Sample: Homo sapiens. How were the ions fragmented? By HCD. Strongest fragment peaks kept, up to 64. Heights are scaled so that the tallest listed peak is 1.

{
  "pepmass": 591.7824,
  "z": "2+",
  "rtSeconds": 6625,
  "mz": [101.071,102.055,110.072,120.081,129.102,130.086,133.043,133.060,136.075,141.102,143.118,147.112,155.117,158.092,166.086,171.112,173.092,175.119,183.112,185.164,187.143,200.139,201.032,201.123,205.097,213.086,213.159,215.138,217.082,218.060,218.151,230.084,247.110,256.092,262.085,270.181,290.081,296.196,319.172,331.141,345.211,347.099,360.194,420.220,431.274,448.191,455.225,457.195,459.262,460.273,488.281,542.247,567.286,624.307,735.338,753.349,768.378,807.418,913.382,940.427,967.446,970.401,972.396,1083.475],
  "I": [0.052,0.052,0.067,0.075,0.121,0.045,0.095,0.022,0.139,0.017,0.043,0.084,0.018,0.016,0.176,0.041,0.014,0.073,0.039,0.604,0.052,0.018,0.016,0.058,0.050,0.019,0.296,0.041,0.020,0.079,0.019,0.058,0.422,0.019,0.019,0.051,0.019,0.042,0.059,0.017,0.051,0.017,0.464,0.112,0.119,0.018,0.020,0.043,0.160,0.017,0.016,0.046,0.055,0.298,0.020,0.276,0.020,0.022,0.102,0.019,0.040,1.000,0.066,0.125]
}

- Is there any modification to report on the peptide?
  Yes. To be listed: carbamidomethylation on C4.

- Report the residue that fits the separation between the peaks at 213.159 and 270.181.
  The peaks are 57.022 apart, matching glycine (G) with residue mass 57.021.

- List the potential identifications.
  VLGC(cam)EGFTSGR
Match probability: 99%

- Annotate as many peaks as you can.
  {"y1": 175.119, "y3": 319.172, "y4": 420.220, "y5": 567.286, "y6": 624.307, "y7": 753.349, "y8": 913.382, "y8++": 457.195, "y9": 970.401, "y10++": 542.247, "b2": 213.159, "b3": 270.181, "y1-NH3": 158.092, "y7-H2O": 735.338, "y8-H2O++": 448.191, "a2": 185.164, "internal LG-CO": 143.118, "internal LG": 171.112, "internal GF": 205.097, "internal GC(cam)": 218.060, "internal C(cam)E-CO": 262.085, "internal C(cam)E": 290.081, "internal LGC(cam)": 331.141, "internal GC(cam)E": 347.099, "E immonium": 102.055, "F immonium": 120.081, "C(cam) immonium": 133.043}

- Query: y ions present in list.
  y1, y3, y4, y5, y6, y7, y8, y9 and y10.

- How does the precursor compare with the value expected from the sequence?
  Calculated m/z 591.7822 implies an error of +0.3 ppm.

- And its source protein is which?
  E3 ubiquitin-protein ligase TRIM38 (TRIM38, O00635), residues 336 to 346.

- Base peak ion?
  m/z 970.401: y9, the last 9 residues (GCEGFTSGR), charge 1+.